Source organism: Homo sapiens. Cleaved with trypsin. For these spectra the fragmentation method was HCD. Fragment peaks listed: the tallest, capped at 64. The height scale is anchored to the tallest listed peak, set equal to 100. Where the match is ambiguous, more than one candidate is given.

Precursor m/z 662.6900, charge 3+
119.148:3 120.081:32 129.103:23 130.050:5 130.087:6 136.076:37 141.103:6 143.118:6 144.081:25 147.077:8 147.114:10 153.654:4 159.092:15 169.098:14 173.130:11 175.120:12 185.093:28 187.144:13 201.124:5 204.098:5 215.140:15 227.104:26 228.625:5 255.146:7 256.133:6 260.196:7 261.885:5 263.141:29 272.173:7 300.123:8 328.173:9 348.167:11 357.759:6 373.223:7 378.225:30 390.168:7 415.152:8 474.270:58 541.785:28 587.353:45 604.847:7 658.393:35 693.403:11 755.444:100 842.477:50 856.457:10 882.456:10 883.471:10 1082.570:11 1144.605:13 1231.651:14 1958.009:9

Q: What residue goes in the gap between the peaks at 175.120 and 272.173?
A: A residue mass of 97.053, that of proline (P), matches the observed gap of 97.053.

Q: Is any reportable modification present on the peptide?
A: No.

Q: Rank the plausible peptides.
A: DPSDLVRVYVSPAITTPR
Match probability: 0.90

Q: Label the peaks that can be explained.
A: 136.08 [imm. Y], 141.10 [int(PA-CO)], 169.10 [int(PA)], 175.12 [y1], 185.09 [a2], 187.14 [int(IT-CO)], 215.14 [int(IT)], 255.15 [y2-NH3], 256.13 [int(SPA)], 263.14 [int(VY)], 272.17 [y2], 300.12 [b3], 373.22 [y3], 378.23 [y7^2], 415.15 [b4], 474.27 [y4], 587.35 [y5], 658.39 [y6], 755.44 [y7], 842.48 [y8], 1144.61 [b10], 1231.65 [b11]

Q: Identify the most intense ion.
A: The peak at m/z 755.444 is the ion y7, which here means the last 7 residues (PAITTPR), charge 1+.

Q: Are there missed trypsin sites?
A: 1 altogether: after R7.

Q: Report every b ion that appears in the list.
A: b3, b4, b10 and b11.

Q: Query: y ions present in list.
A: y1, y2, y3, y4, y5, y6, y7 and y8.